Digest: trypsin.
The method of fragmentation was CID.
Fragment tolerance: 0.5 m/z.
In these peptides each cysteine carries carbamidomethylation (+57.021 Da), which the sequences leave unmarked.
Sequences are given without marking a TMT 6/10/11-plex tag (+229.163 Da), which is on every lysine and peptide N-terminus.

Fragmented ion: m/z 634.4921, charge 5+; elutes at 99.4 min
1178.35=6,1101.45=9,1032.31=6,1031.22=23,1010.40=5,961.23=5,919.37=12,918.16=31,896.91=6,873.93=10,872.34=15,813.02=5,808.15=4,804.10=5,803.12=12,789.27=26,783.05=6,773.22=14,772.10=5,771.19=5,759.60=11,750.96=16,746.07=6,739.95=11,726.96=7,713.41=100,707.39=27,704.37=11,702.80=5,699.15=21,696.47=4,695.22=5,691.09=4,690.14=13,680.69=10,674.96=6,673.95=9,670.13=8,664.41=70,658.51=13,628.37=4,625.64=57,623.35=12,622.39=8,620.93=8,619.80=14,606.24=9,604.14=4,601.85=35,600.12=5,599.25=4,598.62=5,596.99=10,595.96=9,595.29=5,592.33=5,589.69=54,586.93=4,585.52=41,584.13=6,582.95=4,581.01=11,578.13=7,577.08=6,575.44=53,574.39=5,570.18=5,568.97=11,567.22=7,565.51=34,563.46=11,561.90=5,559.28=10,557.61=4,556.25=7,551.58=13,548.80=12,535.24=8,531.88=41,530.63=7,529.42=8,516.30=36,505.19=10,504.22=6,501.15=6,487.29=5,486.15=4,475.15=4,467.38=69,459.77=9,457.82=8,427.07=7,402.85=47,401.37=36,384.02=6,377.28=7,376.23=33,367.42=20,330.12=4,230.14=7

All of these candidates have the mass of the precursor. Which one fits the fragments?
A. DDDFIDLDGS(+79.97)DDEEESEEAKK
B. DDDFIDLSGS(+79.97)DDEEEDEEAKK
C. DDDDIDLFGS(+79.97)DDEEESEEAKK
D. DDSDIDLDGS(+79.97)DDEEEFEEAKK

Answer: C
The b and y ions that match come to 17 for A, 15 for B, 21 for C and 8 for D.

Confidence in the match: good
Marked peaks: 713.41 is y14^3, 664.41 is y13^3, 467.38 is y4^2, 589.69 is y11^3 or b8^2, 575.44 is y6^2, 402.85 is y3^2, 531.88 is y5^2, 516.30 is b7^2, 376.23 is y1, 918.16 is b6, 1031.22 is b7, 367.42 is y2^2, 872.34 is b13-H2O^2, 690.14 is b4, 803.12 is b5, 704.37 is y8^2, 759.60 is b11^2, 377.28 is y1+i, 1032.31 is b7+i, 1178.35 is b8, 896.91 is b14-H3PO4^2, 961.23 is b15-H3PO4^2, 804.10 is b5+i, 1010.40 is b15^2, 691.09 is b4+i